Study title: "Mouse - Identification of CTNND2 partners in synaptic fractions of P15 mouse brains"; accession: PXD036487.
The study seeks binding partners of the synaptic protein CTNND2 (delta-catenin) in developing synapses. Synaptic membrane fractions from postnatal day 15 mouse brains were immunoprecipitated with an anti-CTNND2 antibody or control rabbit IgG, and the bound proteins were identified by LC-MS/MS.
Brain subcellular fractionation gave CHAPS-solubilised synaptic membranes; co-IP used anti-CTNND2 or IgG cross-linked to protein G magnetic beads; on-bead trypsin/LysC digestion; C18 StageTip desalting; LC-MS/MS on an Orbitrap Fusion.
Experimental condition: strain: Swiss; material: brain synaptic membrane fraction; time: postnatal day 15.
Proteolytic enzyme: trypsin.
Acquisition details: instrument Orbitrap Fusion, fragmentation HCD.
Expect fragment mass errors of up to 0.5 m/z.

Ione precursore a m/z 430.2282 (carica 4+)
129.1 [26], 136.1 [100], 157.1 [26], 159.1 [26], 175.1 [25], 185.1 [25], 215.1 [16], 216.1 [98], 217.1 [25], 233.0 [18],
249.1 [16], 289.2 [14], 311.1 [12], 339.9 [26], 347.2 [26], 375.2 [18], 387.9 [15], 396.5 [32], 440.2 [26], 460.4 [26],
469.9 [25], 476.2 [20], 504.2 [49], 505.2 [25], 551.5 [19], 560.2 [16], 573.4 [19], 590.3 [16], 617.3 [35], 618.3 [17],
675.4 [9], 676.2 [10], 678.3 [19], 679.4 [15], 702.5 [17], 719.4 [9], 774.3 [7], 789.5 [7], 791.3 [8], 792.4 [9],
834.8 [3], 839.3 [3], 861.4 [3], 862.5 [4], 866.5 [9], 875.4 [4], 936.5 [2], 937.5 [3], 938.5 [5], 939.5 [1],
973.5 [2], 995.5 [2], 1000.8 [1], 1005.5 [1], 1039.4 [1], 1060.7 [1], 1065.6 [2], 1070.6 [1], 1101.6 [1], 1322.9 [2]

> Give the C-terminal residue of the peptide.
Arginine, symbol R.

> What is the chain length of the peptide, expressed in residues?
13 residues long.

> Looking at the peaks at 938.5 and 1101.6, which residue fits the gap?
Gap of 163.1 observed, consistent with residue mass 163.1 for tyrosine (Y).

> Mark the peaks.
y1 +R = 175.1; y3 +HQ = 440.2; y4(2+) +H = 289.2; y5 +T = 678.3; y5(2+) = 339.9; y6 +L = 791.3; y6(2+) = 396.5; y7 +F = 938.5; y7(2+) = 469.9; y8 +Y = 1101.6; y8(2+) = 551.5; b3 +RFA = 375.2; b4 +E = 504.2; b5 +L = 617.3; y1-18 = 157.1; y4-17 = 560.2; y6-17 = 774.3; a1 = 129.1; a3 = 347.2; Y immonium = 136.1; b5 M+1 = 618.3; y7 M+1 = 939.5

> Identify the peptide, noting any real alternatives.
RFAELYFLTHHQR
Assignment confidence: very high

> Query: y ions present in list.
y1, y3, y4, y5, y6, y7 and y8.